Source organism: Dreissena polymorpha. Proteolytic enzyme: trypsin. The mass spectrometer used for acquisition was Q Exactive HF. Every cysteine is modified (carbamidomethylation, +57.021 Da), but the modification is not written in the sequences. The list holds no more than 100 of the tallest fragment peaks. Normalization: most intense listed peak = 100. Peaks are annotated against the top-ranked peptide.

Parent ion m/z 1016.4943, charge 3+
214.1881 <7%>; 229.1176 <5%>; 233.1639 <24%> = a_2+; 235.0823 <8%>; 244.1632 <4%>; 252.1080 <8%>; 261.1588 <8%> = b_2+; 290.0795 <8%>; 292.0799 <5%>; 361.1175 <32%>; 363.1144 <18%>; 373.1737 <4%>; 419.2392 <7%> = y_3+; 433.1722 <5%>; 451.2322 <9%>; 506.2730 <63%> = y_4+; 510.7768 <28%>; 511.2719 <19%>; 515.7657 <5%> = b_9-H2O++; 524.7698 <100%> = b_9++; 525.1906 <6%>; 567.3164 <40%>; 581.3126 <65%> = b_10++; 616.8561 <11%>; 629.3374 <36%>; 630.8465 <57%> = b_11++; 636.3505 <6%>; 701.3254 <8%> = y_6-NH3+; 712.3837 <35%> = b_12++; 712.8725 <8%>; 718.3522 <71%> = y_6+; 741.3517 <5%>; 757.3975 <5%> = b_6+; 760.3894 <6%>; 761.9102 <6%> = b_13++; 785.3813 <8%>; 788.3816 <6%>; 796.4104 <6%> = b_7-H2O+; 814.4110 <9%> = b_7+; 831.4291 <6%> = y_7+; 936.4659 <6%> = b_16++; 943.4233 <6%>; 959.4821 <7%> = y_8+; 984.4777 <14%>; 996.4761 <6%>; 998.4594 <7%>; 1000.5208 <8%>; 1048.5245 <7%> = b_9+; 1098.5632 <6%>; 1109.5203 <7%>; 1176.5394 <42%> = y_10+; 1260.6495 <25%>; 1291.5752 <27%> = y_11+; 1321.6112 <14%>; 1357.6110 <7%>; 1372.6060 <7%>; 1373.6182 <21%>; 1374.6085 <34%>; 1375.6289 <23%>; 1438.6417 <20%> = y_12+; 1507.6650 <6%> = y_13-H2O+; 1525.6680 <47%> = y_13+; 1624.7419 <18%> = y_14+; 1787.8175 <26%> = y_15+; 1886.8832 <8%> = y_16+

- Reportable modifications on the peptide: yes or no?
  No reportable modification.

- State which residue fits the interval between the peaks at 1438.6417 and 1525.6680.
  It works out to 87.0263, which fits serine (S) (residue mass 87.0320).

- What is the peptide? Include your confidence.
  FIPRENGPHLVYVSFDGCQIPDSPFR
Confidence: 90%

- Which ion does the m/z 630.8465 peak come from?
  m/z 630.8465 is due to b_11++, that is, the first 11 residues (FIPRENGPHLV), charge 2+.

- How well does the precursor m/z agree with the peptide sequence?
  Referenced to the computed m/z of 1016.4993, the error is -4.9 ppm.